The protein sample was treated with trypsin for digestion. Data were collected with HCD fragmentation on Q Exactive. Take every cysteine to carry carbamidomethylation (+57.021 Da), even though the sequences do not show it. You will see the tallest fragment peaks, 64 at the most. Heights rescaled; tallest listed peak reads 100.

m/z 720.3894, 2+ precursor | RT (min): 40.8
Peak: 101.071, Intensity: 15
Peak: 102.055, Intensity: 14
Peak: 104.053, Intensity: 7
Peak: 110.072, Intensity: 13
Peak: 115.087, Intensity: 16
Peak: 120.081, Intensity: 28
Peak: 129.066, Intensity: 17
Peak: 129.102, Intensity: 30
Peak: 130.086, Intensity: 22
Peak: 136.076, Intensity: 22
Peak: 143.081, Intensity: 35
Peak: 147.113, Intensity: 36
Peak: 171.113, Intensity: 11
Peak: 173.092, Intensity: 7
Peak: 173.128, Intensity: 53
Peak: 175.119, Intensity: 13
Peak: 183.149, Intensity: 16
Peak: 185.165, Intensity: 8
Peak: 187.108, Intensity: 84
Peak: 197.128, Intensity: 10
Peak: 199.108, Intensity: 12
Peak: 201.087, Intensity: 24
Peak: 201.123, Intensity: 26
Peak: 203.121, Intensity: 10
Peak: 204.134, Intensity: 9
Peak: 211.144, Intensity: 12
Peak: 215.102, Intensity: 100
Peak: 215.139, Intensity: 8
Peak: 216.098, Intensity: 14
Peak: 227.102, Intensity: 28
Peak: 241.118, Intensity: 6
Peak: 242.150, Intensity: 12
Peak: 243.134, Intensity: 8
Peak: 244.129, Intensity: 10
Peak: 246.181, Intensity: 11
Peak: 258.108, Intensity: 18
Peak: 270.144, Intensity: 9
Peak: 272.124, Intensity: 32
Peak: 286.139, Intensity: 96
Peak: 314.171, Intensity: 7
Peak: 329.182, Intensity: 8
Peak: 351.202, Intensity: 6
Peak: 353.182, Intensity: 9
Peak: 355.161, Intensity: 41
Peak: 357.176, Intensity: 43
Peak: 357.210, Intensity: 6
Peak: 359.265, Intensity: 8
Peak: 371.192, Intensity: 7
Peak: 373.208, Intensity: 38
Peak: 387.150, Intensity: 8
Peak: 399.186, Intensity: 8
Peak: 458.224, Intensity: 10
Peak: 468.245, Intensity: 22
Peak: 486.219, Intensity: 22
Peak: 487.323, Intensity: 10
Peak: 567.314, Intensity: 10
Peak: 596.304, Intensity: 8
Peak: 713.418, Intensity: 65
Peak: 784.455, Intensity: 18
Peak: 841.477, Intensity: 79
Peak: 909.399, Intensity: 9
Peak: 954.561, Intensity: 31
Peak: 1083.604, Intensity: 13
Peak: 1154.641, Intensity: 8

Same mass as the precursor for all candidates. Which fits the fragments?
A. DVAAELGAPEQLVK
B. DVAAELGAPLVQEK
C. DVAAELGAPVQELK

DVAAELGAPEQLVK, labeled A.

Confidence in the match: 99%
Peak identities:
101.071  imm Q
102.055  imm E
115.087  int. AA-CO
129.066  int. GA
129.102  y1-H2O+
130.086  y1-NH3+
143.081  int. AA
147.113  y1+
171.113  int. VA
173.092  int. AE-CO
187.108  a2+
199.108  int. PE-CO
201.087  int. AE
215.102  b2+
215.139  int. EL-CO
227.102  int. PE
242.150  int. QL
243.134  int. EL
246.181  y2+
258.108  int. EQ
272.124  int. AAE
286.139  b3+
314.171  int. AEL
329.182  a4+
353.182  int. EQL-H2O
355.161  int. PEQ
357.176  b4+
359.265  y3+
371.192  int. EQL
458.224  a5+
468.245  int. PEQL
486.219  b5+
487.323  y4+
567.314  int. PEQLV
713.418  y6+
784.455  y7+
841.477  y8+
954.561  y9+
1083.604  y10+
1154.641  y11+